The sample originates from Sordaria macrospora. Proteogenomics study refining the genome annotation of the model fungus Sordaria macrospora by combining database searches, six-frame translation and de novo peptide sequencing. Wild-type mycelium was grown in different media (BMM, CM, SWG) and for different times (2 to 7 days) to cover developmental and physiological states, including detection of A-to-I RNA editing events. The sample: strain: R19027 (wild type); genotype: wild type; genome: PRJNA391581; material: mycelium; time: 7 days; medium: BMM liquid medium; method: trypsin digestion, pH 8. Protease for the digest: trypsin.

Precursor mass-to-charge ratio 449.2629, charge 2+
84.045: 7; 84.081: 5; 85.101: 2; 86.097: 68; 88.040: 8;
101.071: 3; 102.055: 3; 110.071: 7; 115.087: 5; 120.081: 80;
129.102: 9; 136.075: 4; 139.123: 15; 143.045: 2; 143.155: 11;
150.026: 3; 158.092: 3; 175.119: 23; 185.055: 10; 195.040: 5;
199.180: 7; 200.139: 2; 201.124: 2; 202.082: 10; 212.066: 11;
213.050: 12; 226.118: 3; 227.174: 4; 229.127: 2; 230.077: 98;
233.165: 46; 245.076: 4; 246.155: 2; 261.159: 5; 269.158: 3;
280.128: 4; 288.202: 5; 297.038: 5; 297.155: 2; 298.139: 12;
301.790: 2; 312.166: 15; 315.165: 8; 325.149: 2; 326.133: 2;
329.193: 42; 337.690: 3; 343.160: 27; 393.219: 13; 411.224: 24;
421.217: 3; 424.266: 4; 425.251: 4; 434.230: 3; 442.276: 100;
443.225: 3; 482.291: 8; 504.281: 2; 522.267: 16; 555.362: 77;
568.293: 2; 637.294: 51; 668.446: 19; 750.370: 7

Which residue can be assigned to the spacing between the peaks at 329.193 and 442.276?
It works out to 113.083, which fits leucine or isoleucine (L/I) (residue mass 113.084).

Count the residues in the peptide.
8 residues in total.

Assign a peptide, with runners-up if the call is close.
DNLILPGR - confident, 99%

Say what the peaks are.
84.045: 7 [?]; 84.081: 5 [?]; 85.101: 2 [?]; 86.097: 68 [imm L/I]; 88.040: 8 [a1];
101.071: 3 [?]; 102.055: 3 [?]; 110.071: 7 [?]; 115.087: 5 [?]; 120.081: 80 [?];
129.102: 9 [?]; 136.075: 4 [?]; 139.123: 15 [?]; 143.045: 2 [?]; 143.155: 11 [?];
150.026: 3 [?]; 158.092: 3 [y1-NH3]; 175.119: 23 [y1]; 185.055: 10 [?]; 195.040: 5 [?];
199.180: 7 [internal LI-CO]; 200.139: 2 [?]; 201.124: 2 [?]; 202.082: 10 [a2]; 212.066: 11 [b2-H2O];
213.050: 12 [b2-NH3]; 226.118: 3 [?]; 227.174: 4 [internal LI]; 229.127: 2 [?]; 230.077: 98 [b2];
233.165: 46 [?]; 245.076: 4 [?]; 246.155: 2 [?]; 261.159: 5 [?]; 269.158: 3 [?];
280.128: 4 [?]; 288.202: 5 [?]; 297.038: 5 [?]; 297.155: 2 [?]; 298.139: 12 [?];
301.790: 2 [?]; 312.166: 15 [y3-NH3]; 315.165: 8 [a3]; 325.149: 2 [b3-H2O]; 326.133: 2 [b3-NH3];
329.193: 42 [y3]; 337.690: 3 [?]; 343.160: 27 [b3]; 393.219: 13 [?]; 411.224: 24 [?];
421.217: 3 [?]; 424.266: 4 [y4-H2O]; 425.251: 4 [y4-NH3]; 434.230: 3 [?]; 442.276: 100 [y4];
443.225: 3 [?]; 482.291: 8 [?]; 504.281: 2 [?]; 522.267: 16 [?]; 555.362: 77 [y5];
568.293: 2 [?]; 637.294: 51 [?]; 668.446: 19 [y6]; 750.370: 7 [?]

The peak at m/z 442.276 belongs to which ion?
At m/z 442.276 the ion is y4, which denotes the last 4 residues (LPGR), charge 1+.

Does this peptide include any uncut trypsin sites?
Zero missed sites.

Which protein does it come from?
allantoicase (SMACR_02497, A0A8S8ZGK0), residues 227 to 234.

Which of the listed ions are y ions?
y1, y3, y4, y5 and y6.